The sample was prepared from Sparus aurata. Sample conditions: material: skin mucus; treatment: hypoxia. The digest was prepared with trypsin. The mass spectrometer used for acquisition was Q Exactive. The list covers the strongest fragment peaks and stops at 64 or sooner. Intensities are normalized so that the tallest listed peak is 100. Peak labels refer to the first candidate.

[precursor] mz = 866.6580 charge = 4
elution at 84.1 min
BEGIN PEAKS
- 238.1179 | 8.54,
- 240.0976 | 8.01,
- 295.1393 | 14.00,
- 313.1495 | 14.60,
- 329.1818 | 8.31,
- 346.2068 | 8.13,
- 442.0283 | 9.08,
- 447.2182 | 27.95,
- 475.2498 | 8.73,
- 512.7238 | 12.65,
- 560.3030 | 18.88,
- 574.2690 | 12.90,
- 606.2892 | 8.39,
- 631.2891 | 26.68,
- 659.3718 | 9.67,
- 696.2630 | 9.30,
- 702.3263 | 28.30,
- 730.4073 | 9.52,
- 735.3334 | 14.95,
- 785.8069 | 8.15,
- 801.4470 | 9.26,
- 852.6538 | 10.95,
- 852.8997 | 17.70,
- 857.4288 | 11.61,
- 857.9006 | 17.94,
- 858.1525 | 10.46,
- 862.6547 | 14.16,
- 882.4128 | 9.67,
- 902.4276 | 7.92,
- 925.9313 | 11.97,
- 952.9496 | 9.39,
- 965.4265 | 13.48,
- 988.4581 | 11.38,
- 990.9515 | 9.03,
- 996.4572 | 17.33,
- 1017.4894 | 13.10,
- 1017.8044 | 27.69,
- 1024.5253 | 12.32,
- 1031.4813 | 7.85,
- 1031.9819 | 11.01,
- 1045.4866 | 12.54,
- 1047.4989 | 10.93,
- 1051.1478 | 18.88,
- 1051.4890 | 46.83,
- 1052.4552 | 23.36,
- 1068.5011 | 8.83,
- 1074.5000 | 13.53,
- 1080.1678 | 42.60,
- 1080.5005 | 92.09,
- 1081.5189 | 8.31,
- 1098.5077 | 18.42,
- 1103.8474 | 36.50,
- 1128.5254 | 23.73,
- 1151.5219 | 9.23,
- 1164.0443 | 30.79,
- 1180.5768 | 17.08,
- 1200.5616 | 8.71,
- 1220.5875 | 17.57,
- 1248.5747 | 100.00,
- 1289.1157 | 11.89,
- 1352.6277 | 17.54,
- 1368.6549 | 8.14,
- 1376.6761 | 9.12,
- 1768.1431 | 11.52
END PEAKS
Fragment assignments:
y3 +QAK: 346.2068
y4 +E: 475.2498
y5 +M: 606.2892
y6 +E: 735.3334
y8 +TE: 965.4265
y9 +S: 1052.4552
y10 +V: 1151.5219
y11 +P: 1248.5747
y12 +K: 1376.6761
y15^2+ +HSY: 882.4128
y16^2+ +S: 925.9313
y19^2+ +YLE: 1128.5254
y20^2+ +A: 1164.0443
y21^2+ +I: 1220.5875
y22^2+ +H: 1289.1157
y26^3+: 988.4581
y28^3+ +TS: 1051.1478
y29^3+ +S: 1080.1678
y30^3+ +A: 1103.8474
b4: 313.1495
b11^2+: 512.7238
y3-NH3: 329.1818
b4-H2O: 295.1393
y28^3+ isotope: 1051.4890
y29^3+ isotope: 1080.5005
Best hit: GPASTSNNASHIAYLESHSYKPVSTEEMEQAK (confidence 99%)
Elemental formula: C147H227N41O54S | Precursor mass error: +0.9 ppm | Backbone bonds with an ion: 19 of 31 | From protein: Cell division cycle 5-like protein (CDC5L, A0A671VPG4) | Residues: 609-640 | Taxon: Sparus aurata | Neutral mass: 3462.603 Da | Order taken from the database: G1-P2, T5-S6, N7-S10, Y14-E16, H18-Y20, T25-E26, Q30-K32